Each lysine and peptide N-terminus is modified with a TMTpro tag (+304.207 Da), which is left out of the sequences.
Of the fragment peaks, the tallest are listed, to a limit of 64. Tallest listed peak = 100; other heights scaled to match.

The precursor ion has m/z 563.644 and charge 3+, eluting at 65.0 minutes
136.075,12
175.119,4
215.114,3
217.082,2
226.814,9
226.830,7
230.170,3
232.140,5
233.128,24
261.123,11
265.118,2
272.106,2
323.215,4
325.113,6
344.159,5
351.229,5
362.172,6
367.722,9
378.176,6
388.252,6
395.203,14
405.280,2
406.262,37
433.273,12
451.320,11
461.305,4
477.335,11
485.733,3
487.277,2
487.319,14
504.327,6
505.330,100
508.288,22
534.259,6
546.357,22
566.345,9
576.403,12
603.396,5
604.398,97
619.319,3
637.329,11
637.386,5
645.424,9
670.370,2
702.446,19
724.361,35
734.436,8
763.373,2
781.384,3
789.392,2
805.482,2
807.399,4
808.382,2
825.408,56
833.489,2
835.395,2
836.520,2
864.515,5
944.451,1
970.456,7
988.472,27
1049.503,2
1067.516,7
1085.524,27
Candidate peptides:
1. TVVPYTSEIYGR - 0.99
PTMs: only the fixed ones; Formula: C71[13C]7H122N16[15N]2O23; Calculated mass: 1687.9106 Da; Share of listed intensity explained: 76%; Observed mass: 1687.910 Da
Fragment assignments:
505.330 → b2
604.398 → b3
825.408 → y7
406.262 → b1
724.361 → y6
1085.524 → y9
988.472 → y8
233.128 → internal PY-CO
508.288 → y4
395.203 → y3
487.319 → b2-H2O
576.403 → a3
136.075 → immonium Y
637.329 → y5
477.335 → a2
261.123 → internal PY
970.456 → y8-H2O
1067.516 → y9-H2O
378.176 → y3-NH3
534.259 → y9-H2O^2+
362.172 → internal PYT
232.140 → y2
344.159 → internal PYT-H2O
864.515 → b5
175.119 → y1
807.399 → y7-H2O
215.114 → y2-NH3
619.319 → y5-H2O
485.733 → y8-H2O^2+
217.082 → internal SE
265.118 → internal YT
808.382 → y7-NH3
836.520 → a5

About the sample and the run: Proteolysis was carried out with trypsin. Data were collected on Orbitrap Fusion Lumos.